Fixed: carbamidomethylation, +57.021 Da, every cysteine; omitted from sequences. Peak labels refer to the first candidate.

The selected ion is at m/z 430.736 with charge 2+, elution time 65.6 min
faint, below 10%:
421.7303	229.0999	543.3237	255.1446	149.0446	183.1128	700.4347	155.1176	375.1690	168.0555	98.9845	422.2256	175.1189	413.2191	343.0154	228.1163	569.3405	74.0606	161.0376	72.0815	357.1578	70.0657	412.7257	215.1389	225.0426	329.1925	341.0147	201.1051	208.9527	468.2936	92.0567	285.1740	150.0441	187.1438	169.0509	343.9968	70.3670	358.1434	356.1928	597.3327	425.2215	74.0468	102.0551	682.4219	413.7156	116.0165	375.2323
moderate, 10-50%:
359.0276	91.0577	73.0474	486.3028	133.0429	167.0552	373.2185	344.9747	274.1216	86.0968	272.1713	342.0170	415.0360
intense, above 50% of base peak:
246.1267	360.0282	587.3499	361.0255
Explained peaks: 175.12 is y1 | 272.17 is y2 | 373.22 is y3 | 486.30 is y4 | 587.35 is y5 | 700.43 is y6 | 274.12 is b2 | 375.17 is b3 | 255.14 is y2-NH3 | 356.19 is y3-NH3 | 468.29 is y4-H2O | 569.34 is y5-H2O | 285.17 is y5-H2O++ | 682.42 is y6-H2O | 357.16 is b3-H2O | 133.04 is a1 | 246.13 is a2 | 421.73 is prec-H2O++ | 422.23 is prec-NH3++ | 187.14 is internal-LT-CO | 215.14 is internal-LT | 70.07 is Imm-P | 74.06 is Imm-T | 86.10 is Imm-L/I
Top hit: CLTLTPR
Probability: 99%
Close rivals: -
PTMs: only the fixed ones | Molecular formula: C36H65N11O11S | Monoisotopic mass: 859.4586 Da | Bonds covered: 6 of 6 | Source protein: Protein deacetylase HDAC6 (HDAC6, Q9UBN7) | Location: 523-529 | Species: Homo sapiens | Observed mass: 859.457 Da

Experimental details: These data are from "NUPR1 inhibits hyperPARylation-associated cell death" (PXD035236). Taxonomy: Homo sapiens. Experimental condition: strain: MiaPaCa-2; material: cell lysate immunoprecipitate; treatment: glucose starvation; time: 24 h; extract: anti-GFP immunoprecipitation (GFP-Trap). Digestion of the proteins employed trypsin. Which instrument and fragmentation? Q Exactive Plus and HCD.